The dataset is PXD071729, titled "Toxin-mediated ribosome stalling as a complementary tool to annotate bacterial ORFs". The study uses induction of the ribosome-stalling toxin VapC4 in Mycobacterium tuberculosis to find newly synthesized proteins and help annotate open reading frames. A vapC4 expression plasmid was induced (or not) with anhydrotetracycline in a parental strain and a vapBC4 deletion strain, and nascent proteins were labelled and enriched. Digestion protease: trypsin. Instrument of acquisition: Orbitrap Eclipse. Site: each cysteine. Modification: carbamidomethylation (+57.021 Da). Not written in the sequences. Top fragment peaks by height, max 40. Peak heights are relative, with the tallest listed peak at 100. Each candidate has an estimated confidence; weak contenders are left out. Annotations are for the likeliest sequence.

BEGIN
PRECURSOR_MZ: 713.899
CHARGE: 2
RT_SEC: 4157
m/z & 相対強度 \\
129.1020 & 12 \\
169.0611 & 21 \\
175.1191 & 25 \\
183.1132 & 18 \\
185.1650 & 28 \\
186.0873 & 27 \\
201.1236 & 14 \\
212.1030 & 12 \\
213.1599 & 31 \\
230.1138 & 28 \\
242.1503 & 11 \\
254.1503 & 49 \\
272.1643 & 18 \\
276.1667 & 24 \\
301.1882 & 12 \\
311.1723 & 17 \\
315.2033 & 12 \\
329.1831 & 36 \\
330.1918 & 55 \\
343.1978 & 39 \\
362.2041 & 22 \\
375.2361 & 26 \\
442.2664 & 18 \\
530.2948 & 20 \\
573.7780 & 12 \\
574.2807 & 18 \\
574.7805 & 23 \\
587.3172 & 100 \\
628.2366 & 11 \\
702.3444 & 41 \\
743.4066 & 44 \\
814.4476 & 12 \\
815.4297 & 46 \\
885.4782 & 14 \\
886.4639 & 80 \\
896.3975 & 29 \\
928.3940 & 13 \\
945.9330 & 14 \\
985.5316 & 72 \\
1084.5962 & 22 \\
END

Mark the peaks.
587.3172 y7
886.4639 y10
985.5316 y11
254.1503 b3-H2O
815.4297 y9
702.3444 y8
343.1978 b4
329.1831 internal-SAAV
230.1138 internal-SAA
362.2041 y4
1084.5962 y12
530.2948 y6
272.1643 b3
183.1132 b2-H2O
442.2664 b5
201.1236 b2
129.1020 y1-H2O
212.1030 internal-SAA-H2O
315.2033 a4
242.1503 internal-AAV

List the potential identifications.
LSAAVVAIDGPAGTGK, probability 99%

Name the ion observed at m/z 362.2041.
m/z 362.2041 is labelled y4, which refers to the last 4 residues (GTGK), charge 1+.